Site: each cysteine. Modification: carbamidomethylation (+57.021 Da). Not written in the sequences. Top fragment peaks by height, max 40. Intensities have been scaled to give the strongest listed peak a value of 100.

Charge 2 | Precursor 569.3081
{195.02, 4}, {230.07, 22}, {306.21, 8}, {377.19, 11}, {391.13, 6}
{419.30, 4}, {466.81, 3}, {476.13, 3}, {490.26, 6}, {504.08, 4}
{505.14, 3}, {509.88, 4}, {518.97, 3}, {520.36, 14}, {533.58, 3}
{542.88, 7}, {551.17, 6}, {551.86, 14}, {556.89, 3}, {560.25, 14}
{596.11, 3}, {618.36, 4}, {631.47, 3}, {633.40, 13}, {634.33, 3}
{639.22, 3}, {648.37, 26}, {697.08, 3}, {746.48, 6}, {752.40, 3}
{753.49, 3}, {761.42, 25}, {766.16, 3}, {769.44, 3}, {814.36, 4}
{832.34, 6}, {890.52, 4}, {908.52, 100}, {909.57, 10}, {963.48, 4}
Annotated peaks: 230.07 is b_2, 306.21 is y_2, 377.19 is b_3, 419.30 is y_3, 490.26 is b_4, 518.97 is y_8²⁺, 520.36 is y_4, 560.25 is precursor-H2O²⁺, 618.36 is b_5, 648.37 is y_5, 761.42 is y_6, 814.36 is b_7-H2O, 832.34 is b_7, 890.52 is y_7-H2O, 908.52 is y_7, 909.57 is y_7 iso1, 963.48 is b_8
Candidates:
* TQFLQTLMR	99%
Chemical formula: C50H84N14O14S | Calculated mass: 1136.6012 Da | Precursor mass error: +0.4 ppm | Cleavages seen: 8 of 8 | Observed mass: 1136.602 Da | Order not fixed by the main ion series: none

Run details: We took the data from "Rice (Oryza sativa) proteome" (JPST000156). Sample organism: Oryza sativa. Conditions of this sample: material: undifferentiated cultured cells; extract: tryptic digest. Proteins were subjected to digestion with trypsin. What were the spectra measured on? LTQ Orbitrap. Fragments were measured at unit resolution, so match them within 0.5 m/z.